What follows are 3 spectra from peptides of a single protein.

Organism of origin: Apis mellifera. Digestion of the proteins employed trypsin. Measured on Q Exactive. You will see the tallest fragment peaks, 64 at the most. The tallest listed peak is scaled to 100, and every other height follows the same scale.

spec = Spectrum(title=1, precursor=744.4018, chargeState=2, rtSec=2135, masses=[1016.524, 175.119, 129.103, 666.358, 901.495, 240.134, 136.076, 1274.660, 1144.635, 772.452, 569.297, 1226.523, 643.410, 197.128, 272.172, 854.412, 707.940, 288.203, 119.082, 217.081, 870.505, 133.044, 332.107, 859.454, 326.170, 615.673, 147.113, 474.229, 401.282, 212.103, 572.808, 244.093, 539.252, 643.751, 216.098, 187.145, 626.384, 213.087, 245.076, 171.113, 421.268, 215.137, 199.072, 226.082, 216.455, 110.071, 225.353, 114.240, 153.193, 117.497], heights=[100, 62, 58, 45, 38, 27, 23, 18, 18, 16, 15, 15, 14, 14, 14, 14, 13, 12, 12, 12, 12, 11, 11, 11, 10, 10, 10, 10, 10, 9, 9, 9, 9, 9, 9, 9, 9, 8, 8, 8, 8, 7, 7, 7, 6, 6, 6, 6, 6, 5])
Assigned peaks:
y1 +R 175.119
y2 +I 288.203
y3 +I 401.282
y5 +IE 643.410
y6 +E 772.452
y7 +E 901.495
y8 +D 1016.524
y9 +K 1144.635
y9^2+ 572.808
b2 +LT 215.137
y5-NH3 626.384
b2-H2O 197.128
b3-H2O 326.170
b5-H2O 569.297
a2 187.145
internal-DE-CO 217.081
internal-DE 245.076
Peptide: LTEKDEEIEIIR (99%)

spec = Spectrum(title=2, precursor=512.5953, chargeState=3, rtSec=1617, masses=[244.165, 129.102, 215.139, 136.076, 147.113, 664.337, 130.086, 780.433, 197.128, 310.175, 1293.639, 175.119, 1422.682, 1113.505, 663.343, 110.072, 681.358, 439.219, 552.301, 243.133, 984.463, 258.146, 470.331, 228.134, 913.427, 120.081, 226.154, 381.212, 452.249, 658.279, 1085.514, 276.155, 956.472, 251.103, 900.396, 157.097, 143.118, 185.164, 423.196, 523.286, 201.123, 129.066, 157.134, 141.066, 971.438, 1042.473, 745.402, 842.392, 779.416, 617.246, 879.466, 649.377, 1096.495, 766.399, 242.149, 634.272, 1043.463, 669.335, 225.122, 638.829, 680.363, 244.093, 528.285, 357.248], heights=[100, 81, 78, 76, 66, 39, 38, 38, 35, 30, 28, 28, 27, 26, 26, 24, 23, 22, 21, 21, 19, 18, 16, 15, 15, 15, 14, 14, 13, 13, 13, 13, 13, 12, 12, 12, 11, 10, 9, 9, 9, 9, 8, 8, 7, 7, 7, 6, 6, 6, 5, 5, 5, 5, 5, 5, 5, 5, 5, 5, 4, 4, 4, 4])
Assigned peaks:
y1 +K 147.113
y2 +Y 310.175
y3 +A 381.212
y4 +A 452.249
y5 +A 523.286
y11 1293.639
y12 +E 1422.682
b2 +LE 243.133
b7 900.396
y1-H2O 129.102
y1-NH3 130.086
y8-NH3^2+ 439.219
b2-H2O 225.122
a2 215.139
imm(Y) 136.076
Peptide: LENEREELAAAYK (99%)

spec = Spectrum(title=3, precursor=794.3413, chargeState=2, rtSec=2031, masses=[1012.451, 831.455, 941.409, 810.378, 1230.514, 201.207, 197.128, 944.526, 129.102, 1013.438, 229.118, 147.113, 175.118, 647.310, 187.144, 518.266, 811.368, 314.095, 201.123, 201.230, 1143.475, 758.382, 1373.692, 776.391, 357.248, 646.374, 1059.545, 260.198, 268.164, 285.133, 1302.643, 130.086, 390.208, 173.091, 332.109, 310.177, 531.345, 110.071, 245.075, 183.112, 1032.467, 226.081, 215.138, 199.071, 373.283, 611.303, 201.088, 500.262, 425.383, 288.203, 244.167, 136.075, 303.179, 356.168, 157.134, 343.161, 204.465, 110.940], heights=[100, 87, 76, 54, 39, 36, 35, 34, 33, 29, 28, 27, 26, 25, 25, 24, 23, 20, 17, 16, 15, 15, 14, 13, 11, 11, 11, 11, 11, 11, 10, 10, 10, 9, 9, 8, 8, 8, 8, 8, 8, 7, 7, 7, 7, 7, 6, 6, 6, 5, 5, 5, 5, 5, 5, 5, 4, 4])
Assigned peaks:
y1 +R 175.118
y2 +Q 303.179
y3 +S 390.208
y4 +Q 518.266
y5 +E 647.310
y6 +Y 810.378
y7 +M 941.409
y8 +A 1012.451
y9 +M 1143.475
y10 +S 1230.514
b2 +LD 229.118
y4-H2O 500.262
a2 201.123
internal-DE 245.075
internal-DES-H2O 314.095
internal-DES 332.109
imm(Y) 136.075
Peptide: LDESMAMYEQSQR (99%)
Further peaks fit a co-eluting peptide: ITAENDLGQDSAIIK, charge 2, m/z 794.41; its peaks: y1 147.113, b2 215.138, y2 260.198, y5 531.345, y6 646.374, y8 831.455, y12 1302.643, y13 1373.692

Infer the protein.
Paramyosin (LOC409787, A0A7M7L7D3).

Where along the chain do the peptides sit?
LDESMAMYEQSQR (386-398), LENEREELAAAYK (459-471), LTEKDEEIEIIR (502-513).

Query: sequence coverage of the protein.
38 of 938 residues; coverage 4%.